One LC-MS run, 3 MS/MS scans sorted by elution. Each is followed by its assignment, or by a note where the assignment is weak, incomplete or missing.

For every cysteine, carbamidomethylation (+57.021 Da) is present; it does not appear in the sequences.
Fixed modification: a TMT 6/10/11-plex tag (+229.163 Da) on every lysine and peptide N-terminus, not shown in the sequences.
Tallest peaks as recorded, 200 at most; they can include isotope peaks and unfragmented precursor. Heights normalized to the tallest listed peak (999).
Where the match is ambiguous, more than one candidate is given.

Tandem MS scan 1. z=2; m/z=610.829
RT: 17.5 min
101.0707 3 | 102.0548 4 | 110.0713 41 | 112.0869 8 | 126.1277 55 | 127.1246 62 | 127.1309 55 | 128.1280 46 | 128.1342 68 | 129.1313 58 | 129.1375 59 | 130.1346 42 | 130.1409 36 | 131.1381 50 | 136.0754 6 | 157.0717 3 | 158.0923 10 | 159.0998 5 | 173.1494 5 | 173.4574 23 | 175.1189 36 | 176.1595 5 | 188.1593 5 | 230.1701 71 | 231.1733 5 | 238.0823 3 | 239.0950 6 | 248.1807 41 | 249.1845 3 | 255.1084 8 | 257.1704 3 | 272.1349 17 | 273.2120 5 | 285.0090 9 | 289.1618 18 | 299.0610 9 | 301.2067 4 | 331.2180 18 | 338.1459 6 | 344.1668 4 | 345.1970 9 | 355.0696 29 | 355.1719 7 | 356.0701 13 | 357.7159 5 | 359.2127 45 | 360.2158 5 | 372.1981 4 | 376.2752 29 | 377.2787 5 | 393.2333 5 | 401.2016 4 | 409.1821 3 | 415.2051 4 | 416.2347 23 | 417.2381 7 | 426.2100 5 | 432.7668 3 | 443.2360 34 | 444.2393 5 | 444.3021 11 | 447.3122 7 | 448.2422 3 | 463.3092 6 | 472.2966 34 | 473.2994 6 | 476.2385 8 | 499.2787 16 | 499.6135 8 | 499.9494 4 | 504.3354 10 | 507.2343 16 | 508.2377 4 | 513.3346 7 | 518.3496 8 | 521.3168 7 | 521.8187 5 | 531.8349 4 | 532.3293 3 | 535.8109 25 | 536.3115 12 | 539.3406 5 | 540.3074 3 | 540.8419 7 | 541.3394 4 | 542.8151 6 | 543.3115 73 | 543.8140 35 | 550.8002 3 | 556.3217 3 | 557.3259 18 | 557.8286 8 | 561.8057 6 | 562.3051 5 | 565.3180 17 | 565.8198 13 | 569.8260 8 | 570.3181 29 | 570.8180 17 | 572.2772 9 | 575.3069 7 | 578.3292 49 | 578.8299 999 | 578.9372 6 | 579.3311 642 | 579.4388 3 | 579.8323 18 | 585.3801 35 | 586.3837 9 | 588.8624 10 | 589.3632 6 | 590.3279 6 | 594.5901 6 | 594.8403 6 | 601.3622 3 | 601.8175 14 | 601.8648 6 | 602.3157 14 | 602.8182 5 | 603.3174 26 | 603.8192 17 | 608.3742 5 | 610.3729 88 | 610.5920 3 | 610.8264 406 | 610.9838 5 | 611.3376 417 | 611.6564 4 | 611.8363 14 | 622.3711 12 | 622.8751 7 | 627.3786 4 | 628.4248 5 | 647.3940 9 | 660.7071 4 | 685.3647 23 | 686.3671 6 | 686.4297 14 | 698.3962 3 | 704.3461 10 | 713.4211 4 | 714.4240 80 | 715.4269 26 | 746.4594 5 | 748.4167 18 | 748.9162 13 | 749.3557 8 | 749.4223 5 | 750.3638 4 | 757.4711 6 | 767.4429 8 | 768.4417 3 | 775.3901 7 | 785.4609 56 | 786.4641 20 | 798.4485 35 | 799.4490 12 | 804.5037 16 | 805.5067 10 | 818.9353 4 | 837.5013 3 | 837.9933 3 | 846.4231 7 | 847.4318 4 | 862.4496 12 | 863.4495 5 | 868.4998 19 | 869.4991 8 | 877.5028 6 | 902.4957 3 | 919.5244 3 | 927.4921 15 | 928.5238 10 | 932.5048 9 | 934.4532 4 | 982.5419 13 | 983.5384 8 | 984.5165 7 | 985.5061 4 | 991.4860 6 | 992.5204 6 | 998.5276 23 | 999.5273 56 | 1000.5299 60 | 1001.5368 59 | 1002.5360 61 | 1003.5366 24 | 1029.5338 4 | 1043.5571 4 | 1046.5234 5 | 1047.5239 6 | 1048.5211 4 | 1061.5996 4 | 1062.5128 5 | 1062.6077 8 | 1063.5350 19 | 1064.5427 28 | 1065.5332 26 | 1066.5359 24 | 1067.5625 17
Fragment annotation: [(175.1189, "y1 +R"), (289.1618, "y2 +N"), (507.2343, "y4 +AM(+15.99)"), (749.3557, "y6 +LE"), (862.4496, "y7 +I"), (359.2127, "b1 +E"), (472.2966, "b2 +I"), (585.3801, "b3 +L"), (714.4240, "b4 +E"), (785.4609, "b5 +A"), (932.5048, "b6 +M(+15.99)"), (158.0923, "y1-NH3"), (272.1349, "y2-NH3"), (372.1981, "y3-CH4SO"), (443.2360, "y4-CH4SO"), (572.2772, "y5-CH4SO"), (685.3647, "y6-CH4SO"), (798.4485, "y7-CH4SO"), (767.4429, "b5-H2O"), (868.4998, "b6-CH4SO"), (982.5419, "b7-CH4SO"), (331.2180, "a1"), (444.3021, "a2"), (686.4297, "a4"), (757.4711, "a5"), (578.8299, "p-CH4SO(2+)"), (601.8175, "p-H2O(2+)"), (602.3157, "p-NH3(2+)"), (610.8264, "p(2+)"), (102.0548, "imm(E)"), (112.0869, "imm(R-NH3)"), (230.1701, "intact tag"), (126.1277, "reporter ion"), (127.1246, "reporter ion"), (127.1309, "reporter ion"), (128.1280, "reporter ion"), (128.1342, "reporter ion"), (129.1313, "reporter ion"), (129.1375, "reporter ion"), (130.1346, "reporter ion"), (130.1409, "reporter ion"), (131.1381, "reporter ion"), (231.1733, "intact tag+i"), (360.2158, "b1+i"), (444.2393, "y4-CH4SO+i"), (473.2994, "b2+i"), (508.2377, "y4+i"), (579.3311, "p-CH4SO(2+)+i"), (579.8323, "p-CH4SO(2+)+2i"), (586.3837, "b3+i"), (602.8182, "p-NH3(2+)+i"), (686.3671, "y6-CH4SO+i"), (715.4269, "b4+i"), (750.3638, "y6+i"), (768.4417, "b5-H2O+i"), (786.4641, "b5+i"), (799.4490, "y7-CH4SO+i"), (863.4495, "y7+i"), (869.4991, "b6-CH4SO+i"), (983.5384, "b7-CH4SO+i")]
Top candidate: EILEAM(+15.99)NR - 99%
Probably mixed in: DMVEAAK (2+, m/z 611.35): y1 376.2752, y2 447.3122, b2 476.2385, y3 518.3496, b3 575.3069, y4 647.3940, b4 704.3461, y5 746.4594, b5 775.3901, b6 846.4231, y6 877.5028

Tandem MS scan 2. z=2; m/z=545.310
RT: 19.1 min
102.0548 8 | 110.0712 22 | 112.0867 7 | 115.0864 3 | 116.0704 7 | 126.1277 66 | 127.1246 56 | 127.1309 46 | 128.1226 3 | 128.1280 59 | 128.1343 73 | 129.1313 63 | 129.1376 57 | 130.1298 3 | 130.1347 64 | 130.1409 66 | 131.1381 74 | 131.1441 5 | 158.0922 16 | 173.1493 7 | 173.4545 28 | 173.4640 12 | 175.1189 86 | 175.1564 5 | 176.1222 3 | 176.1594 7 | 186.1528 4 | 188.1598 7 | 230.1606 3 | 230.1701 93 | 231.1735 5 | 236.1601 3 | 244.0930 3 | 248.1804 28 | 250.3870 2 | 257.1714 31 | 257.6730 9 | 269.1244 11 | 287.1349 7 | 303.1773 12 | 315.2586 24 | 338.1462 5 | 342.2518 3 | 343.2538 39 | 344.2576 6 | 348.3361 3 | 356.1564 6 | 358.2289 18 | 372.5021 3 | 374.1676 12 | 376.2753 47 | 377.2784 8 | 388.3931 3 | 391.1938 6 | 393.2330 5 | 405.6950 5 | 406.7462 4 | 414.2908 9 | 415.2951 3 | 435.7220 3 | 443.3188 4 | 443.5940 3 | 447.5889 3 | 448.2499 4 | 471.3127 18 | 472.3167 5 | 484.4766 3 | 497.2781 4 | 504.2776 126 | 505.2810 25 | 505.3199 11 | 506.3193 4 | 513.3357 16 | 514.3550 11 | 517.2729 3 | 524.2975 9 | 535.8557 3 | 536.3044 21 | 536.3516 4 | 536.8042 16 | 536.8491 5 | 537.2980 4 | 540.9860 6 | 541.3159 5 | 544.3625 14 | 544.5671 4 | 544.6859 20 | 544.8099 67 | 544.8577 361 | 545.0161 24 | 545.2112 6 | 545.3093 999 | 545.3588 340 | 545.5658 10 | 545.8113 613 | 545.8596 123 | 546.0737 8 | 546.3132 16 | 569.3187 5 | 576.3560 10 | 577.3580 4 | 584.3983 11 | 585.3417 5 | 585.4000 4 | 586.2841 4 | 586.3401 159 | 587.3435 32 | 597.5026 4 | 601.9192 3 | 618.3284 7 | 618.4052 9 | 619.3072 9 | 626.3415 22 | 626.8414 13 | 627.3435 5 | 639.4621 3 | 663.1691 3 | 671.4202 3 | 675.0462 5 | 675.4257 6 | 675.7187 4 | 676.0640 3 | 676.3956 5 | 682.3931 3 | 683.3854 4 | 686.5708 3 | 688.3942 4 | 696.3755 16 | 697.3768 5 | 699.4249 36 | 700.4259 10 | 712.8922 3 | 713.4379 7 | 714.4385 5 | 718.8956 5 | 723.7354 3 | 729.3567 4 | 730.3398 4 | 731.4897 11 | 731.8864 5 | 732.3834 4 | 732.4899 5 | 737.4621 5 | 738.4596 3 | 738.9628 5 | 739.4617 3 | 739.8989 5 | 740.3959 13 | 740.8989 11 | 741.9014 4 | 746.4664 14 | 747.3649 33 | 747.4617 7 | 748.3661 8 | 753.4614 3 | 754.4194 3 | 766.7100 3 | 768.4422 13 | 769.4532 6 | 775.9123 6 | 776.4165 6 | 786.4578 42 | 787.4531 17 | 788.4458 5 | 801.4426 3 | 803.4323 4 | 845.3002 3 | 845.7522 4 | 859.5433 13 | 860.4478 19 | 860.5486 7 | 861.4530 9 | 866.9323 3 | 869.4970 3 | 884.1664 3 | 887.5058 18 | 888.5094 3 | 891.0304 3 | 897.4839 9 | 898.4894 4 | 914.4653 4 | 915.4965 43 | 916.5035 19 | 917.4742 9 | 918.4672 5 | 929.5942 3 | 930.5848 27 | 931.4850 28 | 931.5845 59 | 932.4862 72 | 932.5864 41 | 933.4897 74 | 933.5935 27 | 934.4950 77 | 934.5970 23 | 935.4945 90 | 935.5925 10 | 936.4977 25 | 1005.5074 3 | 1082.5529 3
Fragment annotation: [(175.1189, "y1 +R"), (391.1938, "y3 +SE"), (504.2776, "y4 +L"), (619.3072, "y5 +D"), (747.3649, "y6 +Q"), (343.2538, "b1 +L"), (471.3127, "b2 +Q"), (586.3401, "b3 +D"), (699.4249, "b4 +L"), (786.4578, "b5 +S"), (915.4965, "b6 +E"), (158.0922, "y1-NH3"), (287.1349, "y2-NH3"), (374.1676, "y3-NH3"), (729.3567, "y6-H2O"), (730.3398, "y6-NH3"), (569.3187, "b3-NH3"), (682.3931, "b4-NH3"), (768.4422, "b5-H2O"), (897.4839, "b6-H2O"), (315.2586, "a1"), (443.3188, "a2"), (887.5058, "a6"), (536.3044, "p-H2O(2+)"), (545.3093, "p(2+)"), (102.0548, "imm(E)"), (112.0867, "imm(R-NH3)"), (230.1701, "intact tag"), (126.1277, "reporter ion"), (127.1246, "reporter ion"), (127.1309, "reporter ion"), (128.1226, "reporter ion"), (128.1280, "reporter ion"), (128.1343, "reporter ion"), (129.1313, "reporter ion"), (129.1376, "reporter ion"), (130.1298, "reporter ion"), (130.1347, "reporter ion"), (130.1409, "reporter ion"), (131.1381, "reporter ion"), (131.1441, "reporter ion"), (176.1222, "y1+i"), (231.1735, "intact tag+i"), (344.2576, "b1+i"), (472.3167, "b2+i"), (505.2810, "y4+i"), (536.8042, "p-H2O(2+)+i"), (545.8113, "p(2+)+i"), (546.3132, "p(2+)+2i"), (587.3435, "b3+i"), (700.4259, "b4+i"), (748.3661, "y6+i"), (888.5094, "a6+i"), (898.4894, "b6-H2O+i"), (916.5035, "b6+i")]
Top candidate: LQDLSER - 90%

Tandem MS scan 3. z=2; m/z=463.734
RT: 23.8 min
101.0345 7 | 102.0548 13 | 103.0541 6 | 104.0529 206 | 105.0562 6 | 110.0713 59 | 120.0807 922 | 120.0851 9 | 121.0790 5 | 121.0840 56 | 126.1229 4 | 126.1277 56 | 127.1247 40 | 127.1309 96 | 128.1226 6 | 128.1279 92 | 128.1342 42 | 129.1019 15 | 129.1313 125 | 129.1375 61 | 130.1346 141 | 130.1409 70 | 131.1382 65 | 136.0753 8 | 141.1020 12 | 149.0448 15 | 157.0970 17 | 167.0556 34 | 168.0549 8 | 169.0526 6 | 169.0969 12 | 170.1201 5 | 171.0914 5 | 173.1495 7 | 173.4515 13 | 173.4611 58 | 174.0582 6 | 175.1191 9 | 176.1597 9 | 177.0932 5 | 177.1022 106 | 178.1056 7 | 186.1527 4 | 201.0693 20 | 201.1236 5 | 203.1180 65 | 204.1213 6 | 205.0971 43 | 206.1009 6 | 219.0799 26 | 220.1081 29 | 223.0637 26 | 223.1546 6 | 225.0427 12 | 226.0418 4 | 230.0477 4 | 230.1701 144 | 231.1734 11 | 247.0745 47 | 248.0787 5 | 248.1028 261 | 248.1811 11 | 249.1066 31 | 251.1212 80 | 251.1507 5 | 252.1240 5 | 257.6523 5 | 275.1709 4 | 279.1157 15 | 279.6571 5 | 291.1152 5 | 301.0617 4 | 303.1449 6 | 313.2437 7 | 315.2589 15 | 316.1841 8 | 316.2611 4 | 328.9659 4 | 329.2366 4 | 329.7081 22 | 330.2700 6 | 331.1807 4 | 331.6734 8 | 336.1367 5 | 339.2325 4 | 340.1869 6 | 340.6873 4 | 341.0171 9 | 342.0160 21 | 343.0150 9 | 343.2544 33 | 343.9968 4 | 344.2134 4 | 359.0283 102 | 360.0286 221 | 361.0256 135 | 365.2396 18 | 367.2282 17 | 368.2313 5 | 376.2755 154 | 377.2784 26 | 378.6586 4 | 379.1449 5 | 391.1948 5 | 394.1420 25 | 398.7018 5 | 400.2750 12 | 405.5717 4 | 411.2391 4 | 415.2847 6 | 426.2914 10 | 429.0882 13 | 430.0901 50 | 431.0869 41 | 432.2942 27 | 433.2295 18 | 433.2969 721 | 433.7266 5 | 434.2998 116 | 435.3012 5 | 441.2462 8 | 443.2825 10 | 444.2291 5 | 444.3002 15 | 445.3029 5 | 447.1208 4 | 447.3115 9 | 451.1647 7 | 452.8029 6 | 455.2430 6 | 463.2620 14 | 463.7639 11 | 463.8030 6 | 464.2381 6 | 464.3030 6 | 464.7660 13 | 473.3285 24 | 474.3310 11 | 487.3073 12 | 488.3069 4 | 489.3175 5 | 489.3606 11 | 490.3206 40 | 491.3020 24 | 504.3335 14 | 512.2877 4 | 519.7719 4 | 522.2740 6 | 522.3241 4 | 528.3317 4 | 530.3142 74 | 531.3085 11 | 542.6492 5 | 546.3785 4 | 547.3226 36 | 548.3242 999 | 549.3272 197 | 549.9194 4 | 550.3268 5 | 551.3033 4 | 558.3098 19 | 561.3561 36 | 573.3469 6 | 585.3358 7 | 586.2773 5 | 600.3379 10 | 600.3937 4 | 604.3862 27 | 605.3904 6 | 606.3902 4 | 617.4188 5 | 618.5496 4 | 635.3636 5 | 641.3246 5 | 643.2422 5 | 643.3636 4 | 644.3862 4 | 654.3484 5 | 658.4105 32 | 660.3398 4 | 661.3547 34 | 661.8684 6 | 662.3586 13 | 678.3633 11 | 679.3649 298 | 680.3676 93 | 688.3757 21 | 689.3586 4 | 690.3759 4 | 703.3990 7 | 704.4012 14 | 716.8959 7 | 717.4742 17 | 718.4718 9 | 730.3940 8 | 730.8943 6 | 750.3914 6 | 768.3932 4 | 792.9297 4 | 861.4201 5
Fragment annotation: nothing assigned
Top candidate: not identified

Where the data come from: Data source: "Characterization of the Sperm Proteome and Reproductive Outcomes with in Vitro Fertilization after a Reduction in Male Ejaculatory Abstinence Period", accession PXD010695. Organism of origin: Homo sapiens. Cleaved with trypsin. Fragmentation was carried out by HCD, with Orbitrap Fusion as the instrument.